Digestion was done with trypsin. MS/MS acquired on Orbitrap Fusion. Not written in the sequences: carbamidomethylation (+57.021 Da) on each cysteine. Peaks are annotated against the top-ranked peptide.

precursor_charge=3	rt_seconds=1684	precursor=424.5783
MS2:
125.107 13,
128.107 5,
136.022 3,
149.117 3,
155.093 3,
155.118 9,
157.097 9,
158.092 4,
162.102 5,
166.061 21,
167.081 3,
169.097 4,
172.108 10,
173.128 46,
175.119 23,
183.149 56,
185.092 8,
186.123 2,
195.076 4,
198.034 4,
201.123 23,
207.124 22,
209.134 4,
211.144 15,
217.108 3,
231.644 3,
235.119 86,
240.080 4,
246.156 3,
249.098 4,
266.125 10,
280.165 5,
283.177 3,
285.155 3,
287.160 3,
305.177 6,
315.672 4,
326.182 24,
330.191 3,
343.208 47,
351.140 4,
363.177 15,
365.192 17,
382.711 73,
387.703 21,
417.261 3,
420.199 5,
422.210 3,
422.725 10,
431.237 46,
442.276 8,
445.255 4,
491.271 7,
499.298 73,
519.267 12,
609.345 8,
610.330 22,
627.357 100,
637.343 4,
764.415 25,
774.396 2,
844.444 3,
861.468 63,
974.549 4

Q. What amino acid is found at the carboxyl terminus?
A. Arginine, i.e. R.

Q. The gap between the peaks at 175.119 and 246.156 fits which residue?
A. It works out to 71.037, which fits alanine (A) (residue mass 71.037).

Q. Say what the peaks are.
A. 175.119 -> y1 +R; 246.156 -> y2 +A; 343.208 -> y3 +P; 172.108 -> y3++; 442.276 -> y4 +V; 499.298 -> y5 +G; 627.357 -> y6 +Q; 764.415 -> y7 +H; 382.711 -> y7++; 861.468 -> y8 +P; 431.237 -> y8++; 974.549 -> y9 +L; 201.123 -> b2 +LS; 158.092 -> y1-NH3; 326.182 -> y3-NH3; 610.330 -> y6-NH3; 844.444 -> y8-NH3; 422.725 -> y8-NH3++; 280.165 -> b3-H2O; 173.128 -> a2; 157.097 -> int(GV); 167.081 -> int(SP-H2O); 169.097 -> int(PA); 183.149 -> int(PL-CO); 185.092 -> int(SP); 207.124 -> int(PH-CO); 211.144 -> int(PL); 235.119 -> int(PH); 266.125 -> int(HQ); 285.155 -> int(QGV); 363.177 -> int(PHQ); 420.199 -> int(PHQG); 445.255 -> int(PLPH); 519.267 -> int(PHQGV)

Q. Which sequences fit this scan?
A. LSPLPHQGVPAR (0.99)

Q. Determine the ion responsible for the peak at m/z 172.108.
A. Peak at m/z 172.108, assigned y3++: the last 3 residues (PAR), charge 2+.

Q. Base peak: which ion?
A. Ion y6 is the peak at m/z 627.357: the last 6 residues (QGVPAR), charge 1+.

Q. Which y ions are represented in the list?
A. y1, y2, y3, y4, y5, y6, y7, y8 and y9.

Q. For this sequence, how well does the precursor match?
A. Referenced to the computed m/z of 424.5788, the error is -1.2 ppm.